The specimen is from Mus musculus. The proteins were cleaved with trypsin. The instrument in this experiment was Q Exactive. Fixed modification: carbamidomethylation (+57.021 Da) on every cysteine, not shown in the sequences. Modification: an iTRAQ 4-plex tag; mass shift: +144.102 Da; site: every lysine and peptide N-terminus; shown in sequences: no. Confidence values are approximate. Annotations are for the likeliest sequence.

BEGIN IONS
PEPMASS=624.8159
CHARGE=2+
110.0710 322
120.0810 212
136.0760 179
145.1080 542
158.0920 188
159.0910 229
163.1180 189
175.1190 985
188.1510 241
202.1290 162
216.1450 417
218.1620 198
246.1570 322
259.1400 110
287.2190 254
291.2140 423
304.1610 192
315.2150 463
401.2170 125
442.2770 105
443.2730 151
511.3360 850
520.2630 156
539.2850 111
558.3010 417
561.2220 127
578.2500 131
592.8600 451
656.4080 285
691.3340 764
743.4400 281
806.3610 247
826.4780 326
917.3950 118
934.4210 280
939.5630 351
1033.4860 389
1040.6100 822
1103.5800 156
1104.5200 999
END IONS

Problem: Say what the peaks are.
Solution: 175.1190 -> y1; 578.2500 -> y4; 691.3340 -> y5; 806.3610 -> y6; 934.4210 -> y7; 1033.4860 -> y8; 216.1450 -> b1; 315.2150 -> b2; 443.2730 -> b3; 558.3010 -> b4; 158.0920 -> y1-NH3; 561.2220 -> y4-NH3; 917.3950 -> y7-NH3; 188.1510 -> a1; 287.2190 -> a2; 159.0910 -> imm W; 145.1080 -> tag ion

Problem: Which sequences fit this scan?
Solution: {"AVQDLCGWR": "99%"}

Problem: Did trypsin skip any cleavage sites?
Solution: The peptide contains none.

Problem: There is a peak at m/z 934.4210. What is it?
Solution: Peak m/z 934.4210 -> y7: the last 7 residues (QDLCGWR), charge 1+.

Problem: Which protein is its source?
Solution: Protein RCC2 (Rcc2, Q8BK67), residues 421 to 429.

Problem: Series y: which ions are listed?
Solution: y1, y4, y5, y6, y7 and y8.